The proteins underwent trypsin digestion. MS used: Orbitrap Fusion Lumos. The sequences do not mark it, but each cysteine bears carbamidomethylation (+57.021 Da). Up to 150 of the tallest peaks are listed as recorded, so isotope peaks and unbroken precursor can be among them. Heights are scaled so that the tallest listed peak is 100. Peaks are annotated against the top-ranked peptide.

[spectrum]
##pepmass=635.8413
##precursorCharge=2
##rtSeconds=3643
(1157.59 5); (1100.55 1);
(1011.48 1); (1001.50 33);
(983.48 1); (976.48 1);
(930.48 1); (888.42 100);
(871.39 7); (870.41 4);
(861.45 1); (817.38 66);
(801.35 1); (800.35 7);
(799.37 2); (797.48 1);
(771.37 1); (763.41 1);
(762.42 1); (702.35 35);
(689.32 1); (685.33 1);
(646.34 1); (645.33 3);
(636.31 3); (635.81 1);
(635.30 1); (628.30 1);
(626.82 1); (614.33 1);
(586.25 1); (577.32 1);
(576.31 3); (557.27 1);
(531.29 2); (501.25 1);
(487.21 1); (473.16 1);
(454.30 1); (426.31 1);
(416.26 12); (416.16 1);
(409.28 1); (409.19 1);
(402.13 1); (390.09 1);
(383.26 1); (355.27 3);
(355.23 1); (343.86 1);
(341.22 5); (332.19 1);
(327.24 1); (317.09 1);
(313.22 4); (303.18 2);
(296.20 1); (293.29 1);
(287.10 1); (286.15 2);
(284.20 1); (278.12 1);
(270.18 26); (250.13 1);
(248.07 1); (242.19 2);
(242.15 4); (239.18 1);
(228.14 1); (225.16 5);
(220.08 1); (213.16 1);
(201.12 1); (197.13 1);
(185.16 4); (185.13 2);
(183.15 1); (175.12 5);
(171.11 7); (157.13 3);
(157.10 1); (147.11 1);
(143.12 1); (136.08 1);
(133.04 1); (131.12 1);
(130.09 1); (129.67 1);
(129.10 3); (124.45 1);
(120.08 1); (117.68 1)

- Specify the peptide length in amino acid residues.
  Number of residues: 12.

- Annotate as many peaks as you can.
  {"175.12": "y(1) +R", "303.18": "y(2) +Q", "416.26": "y(3) +I", "531.29": "y(4) +D", "645.33": "y(5) +N", "702.35": "y(6) +G", "817.38": "y(7) +N[+0.9840]", "409.19": "y(7)^2+", "888.42": "y(8) +A", "1001.50": "y(9) +I", "501.25": "y(9)^2+", "1157.59": "y(11) +GV", "171.11": "b(2) +LG", "270.18": "b(3) +V", "383.26": "b(4) +I", "454.30": "b(5) +A", "286.15": "y(2)-17", "628.30": "y(5)-17", "685.33": "y(6)-17", "799.37": "y(7)-18", "800.35": "y(7)-17", "870.41": "y(8)-18", "871.39": "y(8)-17", "983.48": "y(9)-18", "143.12": "a(2)", "242.19": "a(3)", "355.27": "a(4)", "129.10": "int. GV-28", "157.10": "int. GV", "157.13": "int. IA-28", "185.13": "int. IA", "185.16": "int. VI-28", "213.16": "int. VI", "242.15": "int. IQ", "284.20": "int. VIA", "287.10": "int. N[+0.9840]GN", "341.22": "int. GVIA", "402.13": "int. N[+0.9840]GND", "646.34": "y(5) isotope"}

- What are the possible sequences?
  {"LGVIAN[+0.9840]GNDIQR": 0.99}

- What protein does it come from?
  Proteasome subunit beta (g.29147, A0A1B6EJL9, Cuerna arida), residues 200 to 211.

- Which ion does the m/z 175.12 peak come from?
  That's y(1) at m/z 175.12, in other words the last residue (R), charge 1+.